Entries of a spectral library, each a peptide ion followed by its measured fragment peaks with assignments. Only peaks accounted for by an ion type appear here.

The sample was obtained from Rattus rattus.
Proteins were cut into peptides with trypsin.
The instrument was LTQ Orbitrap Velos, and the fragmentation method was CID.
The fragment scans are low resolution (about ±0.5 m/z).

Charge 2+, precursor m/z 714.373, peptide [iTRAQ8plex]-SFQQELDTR
[259.21, 5] (y2-NH3);
[276.27, 72] (y2);
[392.36, 6] (b1);
[504.28, 5] (y4);
[521.28, 3] (b2-H2O);
[539.45, 4] (b2);
[633.26, 5] (y5);
[667.46, 9] (b3);
[761.48, 5] (y6);
[795.56, 7] (b4);
[872.50, 4] (y7-NH3);
[889.51, 6] (y7);
[924.55, 14] (b5);
[925.56, 5] (b5 isotope);
[1036.61, 12] (y8);
[1037.63, 13] (b6);
[1134.73, 8] (b7-H2O);
[1152.65, 100] (b7);
[1153.63, 46] (b7 isotope)
Certainty: 99%